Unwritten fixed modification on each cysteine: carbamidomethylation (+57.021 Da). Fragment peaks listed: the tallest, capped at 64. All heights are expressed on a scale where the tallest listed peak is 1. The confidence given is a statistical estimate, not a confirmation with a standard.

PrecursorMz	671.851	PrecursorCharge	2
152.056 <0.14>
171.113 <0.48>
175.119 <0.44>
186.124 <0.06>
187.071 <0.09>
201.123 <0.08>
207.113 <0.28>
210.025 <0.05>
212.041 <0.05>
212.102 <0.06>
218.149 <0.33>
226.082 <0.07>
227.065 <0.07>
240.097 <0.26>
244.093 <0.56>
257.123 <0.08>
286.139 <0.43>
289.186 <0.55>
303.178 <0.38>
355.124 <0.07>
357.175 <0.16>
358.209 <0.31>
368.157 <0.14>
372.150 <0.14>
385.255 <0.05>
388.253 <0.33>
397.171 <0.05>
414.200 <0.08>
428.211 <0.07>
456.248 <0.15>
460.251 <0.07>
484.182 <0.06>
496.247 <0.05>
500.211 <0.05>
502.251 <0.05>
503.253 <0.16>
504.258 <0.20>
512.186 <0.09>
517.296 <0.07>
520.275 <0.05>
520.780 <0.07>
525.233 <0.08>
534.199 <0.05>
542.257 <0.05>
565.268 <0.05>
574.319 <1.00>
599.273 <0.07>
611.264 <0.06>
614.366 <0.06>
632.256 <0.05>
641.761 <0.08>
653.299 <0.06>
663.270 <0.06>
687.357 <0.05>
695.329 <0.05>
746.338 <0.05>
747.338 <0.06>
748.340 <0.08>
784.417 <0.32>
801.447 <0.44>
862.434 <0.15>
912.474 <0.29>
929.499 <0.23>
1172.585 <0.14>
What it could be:
* GIDQQQVGEVAAK | 0.99
Molecular formula: C56H95N17O21
Theoretical neutral mass: 1341.6888 Da
Source protein: Large ribosomal subunit protein uL6 (rplF, Q5LW43)
Position in protein: 135-147
Observed mass: 1341.687 Da
Cleavage: one end was not made by the enzyme
Order not shown by the fragments: G1-I2, Q6-V7, A12-K13
Peaks accounted for: 218.149: y2, 289.186: y3, 388.253: y4, 517.296: y5, 574.319: y6, 801.447: y8, 929.499: y9, 1172.585: y11, 171.113: b2, 286.139: b3, 414.200: b4, 542.257: b5, 201.123: y2-NH3, 784.417: y8-NH3, 912.474: y9-NH3, 456.248: y9-H2O++, 520.275: y10-H2O++, 397.171: b4-NH3, 525.233: b5-NH3, 187.071: GE internal, 244.093: DQ internal, 257.123: QQ internal, 357.175: IDQ internal, 372.150: DQQ internal, 500.211: DQQQ internal

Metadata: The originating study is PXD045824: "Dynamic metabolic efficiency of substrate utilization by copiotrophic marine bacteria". The study's record names Alteromonas macleodii and Ruegeria pomeroyi DSS-3. Two copiotrophic marine bacteria, Ruegeria pomeroyi DSS-3 and Alteromonas macleodii MIT1002, were grown in batch culture on glucose, acetate, or both at equal carbon equivalents. Growth, uptake, respiration and gene and protein expression were followed through the growth cycle to understand determinants of bacterial growth and carbon use efficiency. Proteomes of biological triplicates were measured by label-free LC-MS/MS. Experimental condition: strain: DSS-3; material: cells; medium: acetate. Digestion was done with trypsin. Instrument of acquisition: Orbitrap Fusion.